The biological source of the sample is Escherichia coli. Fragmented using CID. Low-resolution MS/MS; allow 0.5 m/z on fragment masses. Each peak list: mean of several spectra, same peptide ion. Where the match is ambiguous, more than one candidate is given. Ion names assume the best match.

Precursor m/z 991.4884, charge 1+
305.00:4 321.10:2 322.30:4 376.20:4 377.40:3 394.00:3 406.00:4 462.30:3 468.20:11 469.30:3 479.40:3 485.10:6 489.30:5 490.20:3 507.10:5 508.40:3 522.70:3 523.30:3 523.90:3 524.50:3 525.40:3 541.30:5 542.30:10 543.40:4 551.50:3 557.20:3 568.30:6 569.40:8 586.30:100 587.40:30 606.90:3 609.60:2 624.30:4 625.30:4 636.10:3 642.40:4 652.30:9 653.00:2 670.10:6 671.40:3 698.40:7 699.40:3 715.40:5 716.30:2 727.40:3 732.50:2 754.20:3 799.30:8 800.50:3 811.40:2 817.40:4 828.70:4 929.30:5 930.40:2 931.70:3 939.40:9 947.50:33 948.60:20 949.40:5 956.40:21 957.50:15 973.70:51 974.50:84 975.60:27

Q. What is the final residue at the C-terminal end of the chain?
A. Arginine, i.e. R.

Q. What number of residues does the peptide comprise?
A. 7 amino acid residues.

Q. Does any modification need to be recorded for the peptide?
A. Modifications to report: none.

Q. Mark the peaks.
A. [(586.30, "y4+"), (468.20, "y3-NH3+"), (652.30, "b5-H2O+"), (469.30, "y3-NH3+ isotope"), (587.40, "y4+ isotope")]

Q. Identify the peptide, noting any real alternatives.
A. YLETYFR, 99%

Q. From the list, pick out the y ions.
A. y4.

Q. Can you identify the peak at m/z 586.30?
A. That peak, m/z 586.30, is y4+: the last 4 residues (TYFR), charge 1+.

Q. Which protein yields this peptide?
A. Endoribonuclease YicC (yicC, P23839), residues 31 to 37.

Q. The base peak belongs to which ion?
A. The peak at m/z 586.30 comes from y4+, that is, the last 4 residues (TYFR), charge 1+.